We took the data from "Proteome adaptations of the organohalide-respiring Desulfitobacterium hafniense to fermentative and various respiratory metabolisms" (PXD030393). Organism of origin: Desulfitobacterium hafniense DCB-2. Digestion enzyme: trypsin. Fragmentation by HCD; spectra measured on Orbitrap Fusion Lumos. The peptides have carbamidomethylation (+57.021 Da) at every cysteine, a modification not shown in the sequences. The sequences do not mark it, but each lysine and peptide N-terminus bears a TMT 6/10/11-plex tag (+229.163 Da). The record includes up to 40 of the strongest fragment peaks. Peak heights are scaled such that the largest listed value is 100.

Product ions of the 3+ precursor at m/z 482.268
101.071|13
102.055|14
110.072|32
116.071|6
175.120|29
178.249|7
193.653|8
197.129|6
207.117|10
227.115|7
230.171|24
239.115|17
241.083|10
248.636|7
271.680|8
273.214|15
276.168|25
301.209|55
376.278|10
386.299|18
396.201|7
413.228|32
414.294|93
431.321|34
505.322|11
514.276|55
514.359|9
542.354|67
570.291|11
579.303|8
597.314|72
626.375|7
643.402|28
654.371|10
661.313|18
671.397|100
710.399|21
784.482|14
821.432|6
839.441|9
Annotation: 175.120: y1+, 276.168: y2+, 413.228: y3+, 207.117: y3++, 514.276: y4+, 661.313: y5+, 301.209: b1+, 414.294: b2+, 542.354: b3+, 671.397: b4+, 784.482: b5+, 396.201: y3-NH3+, 248.636: y4-H2O++, 597.314: y5-CH4SO+, 710.399: y6-CH4SO+, 839.441: y7-CH4SO+, 654.371: b4-NH3+, 273.214: a1+, 386.299: a2+, 514.359: a3+, 643.402: a4+, 239.115: internal TH, 101.071: Imm-Q, 102.055: Imm-E, 110.072: Imm-H, 230.171: cleaved tag
Assignment: AIQELM[+15.9949]THTR
Confidence: confident, 99%
Not ruled out: -
Elemental formula: C58[13C]4H106N17[15N]O19S
Monoisotopic mass: 1443.7707 Da
Bond coverage: 9 of 9
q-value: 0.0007
Protein match: Uncharacterized protein (Dhaf_3936, B8FSG2)
Neutral mass: 1443.782 Da
Order taken from the database: none